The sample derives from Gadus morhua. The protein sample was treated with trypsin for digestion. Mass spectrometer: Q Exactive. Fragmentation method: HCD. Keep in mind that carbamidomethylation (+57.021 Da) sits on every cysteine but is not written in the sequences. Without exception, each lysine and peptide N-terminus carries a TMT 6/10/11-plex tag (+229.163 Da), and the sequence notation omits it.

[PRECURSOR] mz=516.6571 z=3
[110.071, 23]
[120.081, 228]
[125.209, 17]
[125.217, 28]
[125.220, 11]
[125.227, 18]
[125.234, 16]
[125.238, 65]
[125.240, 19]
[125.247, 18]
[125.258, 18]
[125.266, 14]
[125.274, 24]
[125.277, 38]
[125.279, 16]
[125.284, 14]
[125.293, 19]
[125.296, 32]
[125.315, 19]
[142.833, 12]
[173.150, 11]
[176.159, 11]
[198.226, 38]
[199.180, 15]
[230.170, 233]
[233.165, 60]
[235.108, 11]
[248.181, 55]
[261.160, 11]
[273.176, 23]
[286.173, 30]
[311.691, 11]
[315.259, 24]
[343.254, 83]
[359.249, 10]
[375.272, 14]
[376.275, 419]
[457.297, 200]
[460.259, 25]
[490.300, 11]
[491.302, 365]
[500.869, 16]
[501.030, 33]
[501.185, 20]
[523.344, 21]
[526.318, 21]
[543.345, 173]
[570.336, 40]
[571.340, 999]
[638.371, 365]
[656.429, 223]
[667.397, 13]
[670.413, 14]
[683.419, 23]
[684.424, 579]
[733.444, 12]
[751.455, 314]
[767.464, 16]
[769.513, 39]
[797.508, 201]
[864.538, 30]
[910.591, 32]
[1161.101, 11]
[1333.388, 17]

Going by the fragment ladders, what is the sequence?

The precursor m/z of 516.6571 at charge 3+ translates to a neutral mass of 1546.949 Da.

y series, read from the C-terminus, starting from water plus a proton (19.018):
y1 376.275: +357.257 = K(+229.16)
y2 491.302: +115.027 = D
y3 638.371: +147.069 = F
y4 751.455: +113.084 = L/I
y5 864.538: +113.083 = L/I
From the last y ion up to MH+: 683.42 = an unresolved gap

b ions, from the N-terminus, starting at a proton (1.007):
b1 343.254: +342.247 = L/I with the terminal +229.16
b2 457.297: +114.043 = N
b3 571.340: +114.043 = N
b4 684.424: +113.084 = L/I
b5 797.508: +113.084 = L/I
b6 910.591: +113.083 = L/I
Beyond the last b ion, up to the whole peptide (MH+, less water): 619.36 = an unresolved gap

The matched sequence, LNNLILFDK, has a theoretical mass of 1546.949 Da. Note that the steps do not separate L from I.

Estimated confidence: near certain
Explained peaks: y1 = 376.28 | y2 = 491.30 | y3 = 638.37 | y4 = 751.46 | y5 = 864.54 | b1 = 343.25 | b2 = 457.30 | b3 = 571.34 | b4 = 684.42 | b5 = 797.51 | b6 = 910.59 | y1-17 = 359.25 | y4-18 = 733.44 | b4-17 = 667.40 | a1 = 315.26 | a3 = 543.35 | a4 = 656.43 | a5 = 769.51 | int(LF-28) = 233.17 | int(LF) = 261.16 | imm F = 120.08 | tag ion = 230.17